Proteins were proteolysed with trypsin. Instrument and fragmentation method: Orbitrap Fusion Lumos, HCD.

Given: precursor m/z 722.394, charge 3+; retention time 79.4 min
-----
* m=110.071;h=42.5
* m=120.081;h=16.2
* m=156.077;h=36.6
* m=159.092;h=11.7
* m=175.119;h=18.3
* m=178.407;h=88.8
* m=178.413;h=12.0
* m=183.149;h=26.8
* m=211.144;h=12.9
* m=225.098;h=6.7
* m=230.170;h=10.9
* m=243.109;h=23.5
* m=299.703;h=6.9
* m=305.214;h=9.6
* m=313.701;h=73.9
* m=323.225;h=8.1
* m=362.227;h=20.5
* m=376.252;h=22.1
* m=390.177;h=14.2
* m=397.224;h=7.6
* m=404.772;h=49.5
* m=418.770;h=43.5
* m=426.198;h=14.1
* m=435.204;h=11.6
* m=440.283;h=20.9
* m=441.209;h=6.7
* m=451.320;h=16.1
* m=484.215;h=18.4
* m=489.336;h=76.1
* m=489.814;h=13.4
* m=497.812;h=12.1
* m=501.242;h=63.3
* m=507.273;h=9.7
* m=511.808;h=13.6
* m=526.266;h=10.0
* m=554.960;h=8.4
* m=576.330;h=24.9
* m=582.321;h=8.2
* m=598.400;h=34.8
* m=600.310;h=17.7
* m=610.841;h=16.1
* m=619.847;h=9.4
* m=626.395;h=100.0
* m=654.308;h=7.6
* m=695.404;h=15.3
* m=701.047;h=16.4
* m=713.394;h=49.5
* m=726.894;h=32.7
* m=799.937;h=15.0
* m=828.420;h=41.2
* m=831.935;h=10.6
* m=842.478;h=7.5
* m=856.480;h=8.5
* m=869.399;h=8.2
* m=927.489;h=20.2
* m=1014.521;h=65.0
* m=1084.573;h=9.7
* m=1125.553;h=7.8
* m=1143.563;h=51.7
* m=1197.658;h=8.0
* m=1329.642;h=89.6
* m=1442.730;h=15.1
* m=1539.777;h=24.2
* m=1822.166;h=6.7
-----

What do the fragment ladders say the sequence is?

Converting the precursor at m/z 722.394 (3+) to neutral mass gives 2164.160 Da.

Stepping through the y ions from the C-terminus, beginning from water plus a proton (19.018):
y1 175.119: +156.101 = R
y(n) 501.242: +326.123 = perhaps Y + Y
y(n) 600.310: +99.068 = V
y(n) 713.394: +113.084 = L/I
y(n) 828.420: +115.026 = D
y(n) 927.489: +99.069 = V
y(n) 1014.521: +87.032 = S
y(n) 1143.563: +129.042 = E
y(n) 1329.642: +186.079 = W
y(n) 1442.730: +113.088 = L/I
y(n) 1539.777: +97.047 = P
Gap from the last y ion to MH+: 625.39 = an unresolved gap

The b ladder begins at 1.007 (a proton) and is read from the N-terminus:
b1 376.252: +375.245 = A with the terminal +304.21
b2 489.336: +113.084 = L/I
b3 626.395: +137.059 = H

What the steps support is [TMTpro]-ALHPLWESVDLV[326.123]R; they leave the rest open. L stands for leucine or isoleucine, which have the same mass.

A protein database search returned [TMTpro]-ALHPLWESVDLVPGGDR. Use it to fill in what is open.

326.123: PGGD, 326.123 by calculation
Whole peptide: calculated 2164.160 Da, measured 2164.160.

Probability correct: 99%
Assignments: 110.07 is immonium H, 159.09 is immonium W, 175.12 is y(1), 183.15 is int PL-CO, 211.14 is int PL, 305.21 is whole tag, 313.70 is b(3)++, 362.23 is b(4)++, 376.25 is b(1), 397.22 is int PLW, 418.77 is b(5)++, 484.22 is y(5)-NH3, 489.34 is b(2), 501.24 is y(5), 511.81 is b(6)++, 526.27 is int PLWE, 576.33 is b(7)++, 598.40 is a(3), 600.31 is y(6), 610.84 is b(8)-H2O++, 619.85 is b(8)++, 626.40 is b(3), 713.39 is y(7), 726.89 is b(10)++, 828.42 is y(8), 927.49 is y(9), 1014.52 is y(10), 1125.55 is y(11)-H2O, 1143.56 is y(11), 1329.64 is y(12), 1442.73 is y(13), 1539.78 is y(14)